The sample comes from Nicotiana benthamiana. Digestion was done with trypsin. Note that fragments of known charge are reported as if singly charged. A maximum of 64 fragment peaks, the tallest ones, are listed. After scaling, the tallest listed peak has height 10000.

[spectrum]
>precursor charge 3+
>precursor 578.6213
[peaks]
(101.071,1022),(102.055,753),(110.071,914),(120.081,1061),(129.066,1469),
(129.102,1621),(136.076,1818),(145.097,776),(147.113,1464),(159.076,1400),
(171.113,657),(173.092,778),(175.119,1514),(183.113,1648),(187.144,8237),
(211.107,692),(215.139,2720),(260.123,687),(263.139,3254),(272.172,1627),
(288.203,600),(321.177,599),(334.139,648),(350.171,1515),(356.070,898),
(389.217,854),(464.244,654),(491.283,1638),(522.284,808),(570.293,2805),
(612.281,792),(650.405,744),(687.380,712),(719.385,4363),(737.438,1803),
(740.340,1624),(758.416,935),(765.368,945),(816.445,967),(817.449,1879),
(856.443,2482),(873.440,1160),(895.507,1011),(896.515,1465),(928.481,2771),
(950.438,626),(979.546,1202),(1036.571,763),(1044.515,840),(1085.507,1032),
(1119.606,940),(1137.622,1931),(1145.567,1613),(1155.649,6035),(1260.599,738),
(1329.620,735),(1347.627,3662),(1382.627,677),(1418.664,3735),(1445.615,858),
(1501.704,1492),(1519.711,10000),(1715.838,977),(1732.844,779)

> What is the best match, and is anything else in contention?
TLTASDTSTHGGFSVPR - almost certain, 99%

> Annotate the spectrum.
175.119 y1 | 272.172 y2 | 719.385 y7 | 856.443 y8 | 1044.515 y10 | 1145.567 y11 | 1260.599 y12 | 1347.627 y13 | 1418.664 y14 | 1519.711 y15 | 215.139 b2 | 1329.620 y13-18 | 1501.704 y15-18 | 187.144 a2 | 145.097 internal TA-28 | 159.076 internal AS | 173.092 internal TA | 260.123 internal TAS | 110.071 immonium H | 120.081 immonium F